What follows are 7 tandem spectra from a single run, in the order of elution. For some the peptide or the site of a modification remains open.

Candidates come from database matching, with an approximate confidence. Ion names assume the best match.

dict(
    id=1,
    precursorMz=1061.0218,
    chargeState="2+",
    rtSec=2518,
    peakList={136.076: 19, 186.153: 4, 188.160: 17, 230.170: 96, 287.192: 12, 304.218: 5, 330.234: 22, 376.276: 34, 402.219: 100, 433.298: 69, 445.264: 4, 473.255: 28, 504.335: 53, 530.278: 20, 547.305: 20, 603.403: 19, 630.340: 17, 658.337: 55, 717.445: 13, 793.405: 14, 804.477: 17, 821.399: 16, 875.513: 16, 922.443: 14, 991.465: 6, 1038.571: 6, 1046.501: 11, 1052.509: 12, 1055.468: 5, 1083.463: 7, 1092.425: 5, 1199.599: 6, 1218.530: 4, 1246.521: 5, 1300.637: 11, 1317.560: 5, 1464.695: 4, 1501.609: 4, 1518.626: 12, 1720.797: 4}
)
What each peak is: no ion series assigned
Interpretation: no reliable match
Measured neutral mass: 2120.029 Da

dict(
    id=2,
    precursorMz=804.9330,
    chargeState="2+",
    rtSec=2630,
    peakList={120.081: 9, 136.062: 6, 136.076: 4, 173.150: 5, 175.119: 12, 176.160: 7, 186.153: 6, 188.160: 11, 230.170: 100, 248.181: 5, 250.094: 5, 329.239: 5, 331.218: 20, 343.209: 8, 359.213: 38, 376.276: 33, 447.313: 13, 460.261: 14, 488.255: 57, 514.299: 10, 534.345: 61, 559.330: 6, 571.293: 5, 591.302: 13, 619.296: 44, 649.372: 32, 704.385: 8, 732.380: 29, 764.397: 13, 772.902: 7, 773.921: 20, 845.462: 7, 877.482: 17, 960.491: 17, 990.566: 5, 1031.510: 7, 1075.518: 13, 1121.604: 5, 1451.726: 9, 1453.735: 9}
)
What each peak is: no ion series assigned
Interpretation: unassigned
Measured neutral mass: 1607.851 Da

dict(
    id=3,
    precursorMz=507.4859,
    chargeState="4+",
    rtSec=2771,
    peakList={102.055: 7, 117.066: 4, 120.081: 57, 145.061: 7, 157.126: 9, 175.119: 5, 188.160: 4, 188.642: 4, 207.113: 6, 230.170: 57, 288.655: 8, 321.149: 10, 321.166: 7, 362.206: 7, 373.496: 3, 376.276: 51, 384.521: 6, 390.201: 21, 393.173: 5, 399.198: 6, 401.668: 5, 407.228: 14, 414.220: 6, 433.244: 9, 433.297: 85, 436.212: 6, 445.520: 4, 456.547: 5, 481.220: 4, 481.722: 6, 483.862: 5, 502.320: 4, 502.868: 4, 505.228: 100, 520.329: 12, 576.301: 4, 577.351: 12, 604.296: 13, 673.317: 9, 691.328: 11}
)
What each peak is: no ion series assigned
Interpretation: unidentified
Measured neutral mass: 2025.914 Da

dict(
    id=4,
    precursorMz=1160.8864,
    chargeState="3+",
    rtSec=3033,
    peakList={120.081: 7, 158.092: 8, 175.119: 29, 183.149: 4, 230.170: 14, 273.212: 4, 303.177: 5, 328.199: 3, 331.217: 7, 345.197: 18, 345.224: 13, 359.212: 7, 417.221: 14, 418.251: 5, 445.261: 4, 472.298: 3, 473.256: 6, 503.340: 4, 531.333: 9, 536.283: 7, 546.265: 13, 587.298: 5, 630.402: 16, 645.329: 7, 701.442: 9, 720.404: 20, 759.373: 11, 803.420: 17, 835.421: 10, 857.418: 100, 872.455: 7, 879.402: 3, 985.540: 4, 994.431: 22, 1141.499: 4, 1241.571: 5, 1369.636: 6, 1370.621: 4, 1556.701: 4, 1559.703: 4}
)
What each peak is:
- y1-NH3, 158.092
- y1, 175.119
- tag ion, 230.170
- y2, 303.177
- b1, 331.217
- y3, 417.221
- b2, 418.251
- a3, 503.340
- b3, 531.333
- y4, 546.265
- b4, 630.402
- y5, 645.329
- b5, 701.442
- y6, 759.373
- y7, 872.455
- y8, 985.540
Interpretation: [+229.1629]-TSLVASQDC[+57.0215]TPLGSN[+0.9840]M[+15.9949]SDQEQLLNVENQR
Probability: 45%
Next best: [+229.1629]-TSLVASQDC[+57.0215]TPLGSNM[+15.9949]SDQEQ[+0.9840]LLNVENQR (15%); [+229.1629]-TSLVASQDC[+57.0215]TPLGSNM[+15.9949]SDQ[+0.9840]EQLLNVENQR (15%); [+229.1629]-TSLVASQ[+0.9840]DC[+57.0215]TPLGSNM[+15.9949]SDQEQLLNVENQR (10%); other (15%)
Source protein: Supervillin (Svil, Q8K4L3); Measured neutral mass: 3479.637 Da

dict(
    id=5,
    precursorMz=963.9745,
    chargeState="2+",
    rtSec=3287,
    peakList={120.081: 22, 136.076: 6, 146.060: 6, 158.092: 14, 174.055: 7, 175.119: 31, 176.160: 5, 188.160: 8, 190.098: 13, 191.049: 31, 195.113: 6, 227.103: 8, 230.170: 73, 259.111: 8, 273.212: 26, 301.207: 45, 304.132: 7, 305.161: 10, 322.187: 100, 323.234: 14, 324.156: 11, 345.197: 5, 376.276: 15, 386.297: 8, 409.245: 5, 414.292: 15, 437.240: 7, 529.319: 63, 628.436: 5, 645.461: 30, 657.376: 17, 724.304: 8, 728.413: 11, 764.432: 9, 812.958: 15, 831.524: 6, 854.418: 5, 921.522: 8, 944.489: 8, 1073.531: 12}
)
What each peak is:
- immonium F, 120.081
- y1-NH3, 158.092
- y1, 175.119
- tag ion, 230.170
- a1, 273.212
- b1, 301.207
- y2-NH3, 305.161
- y2, 322.187
- a2, 386.297
- b2, 414.292
- b3, 529.319
- b4, 657.376
- y5-NH3, 724.304
- b5, 728.413
- y6, 854.418
- b7, 944.489
- b8, 1073.531
Interpretation: [+229.1629]-ALDQASEEIW[+3.9949]NDFR
Probability: 85%
Next best: other (15%)
Source protein: Methionine aminopeptidase 2 (Metap2, O08663); Measured neutral mass: 1925.934 Da

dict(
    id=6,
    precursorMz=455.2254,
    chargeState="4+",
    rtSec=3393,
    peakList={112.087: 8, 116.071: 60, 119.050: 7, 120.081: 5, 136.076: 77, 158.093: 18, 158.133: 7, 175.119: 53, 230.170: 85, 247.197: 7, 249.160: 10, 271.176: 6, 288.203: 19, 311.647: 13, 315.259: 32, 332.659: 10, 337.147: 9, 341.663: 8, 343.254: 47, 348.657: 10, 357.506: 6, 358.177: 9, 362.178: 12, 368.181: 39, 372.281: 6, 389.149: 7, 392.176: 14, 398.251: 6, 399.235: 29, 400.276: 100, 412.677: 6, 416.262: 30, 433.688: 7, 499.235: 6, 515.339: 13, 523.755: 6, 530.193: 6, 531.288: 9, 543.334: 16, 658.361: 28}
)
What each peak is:
- immonium R-NH3, 112.087
- immonium Y, 136.076
- y1-NH3, 158.093
- y1, 175.119
- tag ion, 230.170
- y2-NH3, 271.176
- y2, 288.203
- a1, 315.259
- b1, 343.254
- a2, 372.281
- y3-H2O, 398.251
- y3-NH3, 399.235
- b2, 400.276
- y3, 416.262
- y7-H2O²⁺, 433.688
- y8²⁺, 499.235
- y4, 531.288
- b4, 658.361
Interpretation: [+229.1629]-IGEEYISDLDQLR, carrying a calcium ion in place of two protons (+37.947 Da) at an undetermined site
Probability: 90%
Next best: nothing close
Source protein: Glycogen phosphorylase, muscle form (PYGM, P00489); Measured neutral mass: 1816.872 Da

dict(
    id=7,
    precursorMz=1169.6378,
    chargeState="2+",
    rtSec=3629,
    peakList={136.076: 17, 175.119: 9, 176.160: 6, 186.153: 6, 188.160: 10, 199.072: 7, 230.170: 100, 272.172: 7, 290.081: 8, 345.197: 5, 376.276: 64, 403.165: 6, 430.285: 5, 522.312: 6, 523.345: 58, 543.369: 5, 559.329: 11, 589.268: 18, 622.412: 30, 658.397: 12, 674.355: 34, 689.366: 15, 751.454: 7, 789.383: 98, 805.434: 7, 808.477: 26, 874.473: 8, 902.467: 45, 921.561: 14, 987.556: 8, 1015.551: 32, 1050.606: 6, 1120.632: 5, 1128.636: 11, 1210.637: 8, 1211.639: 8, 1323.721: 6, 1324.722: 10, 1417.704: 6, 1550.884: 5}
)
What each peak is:
- tag ion, 230.170
- C[+57.0215]E internal, 290.081
- y1, 376.276
- IC[+57.0215]E internal, 403.165
- y2, 523.345
- b2, 559.329
- y3, 622.412
- b3, 674.355
- y4, 751.454
- b4, 789.383
- y5, 808.477
- a5, 874.473
- b5, 902.467
- y6, 921.561
- a6, 987.556
- b6, 1015.551
- y7, 1050.606
- b7, 1128.636
- y8, 1210.637
- y8+i, 1211.639
- y9, 1323.721
- b9, 1417.704
Interpretation: [+229.1629]-TK[+100.0160]DDIIIC[+57.0215]EIGEVFK[+229.1629]
Probability: 90%
Next best: nothing close
Source protein: Sorting and assembly machinery component 50 homolog (Samm50, Q8BGH2); Measured neutral mass: 2337.261 Da

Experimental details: Organism(s): Mus musculus. The sample: strain: C57BL/6 background; material: tibialis anterior muscle; health: mixed: healthy and Duchenne muscular dystrophy models; multiplexed genotypes: wild type, mdx, mdx52 (3 mice each); fraction: IEF fraction 08. Protease for the digest: trypsin. Measured on Q Exactive (HCD).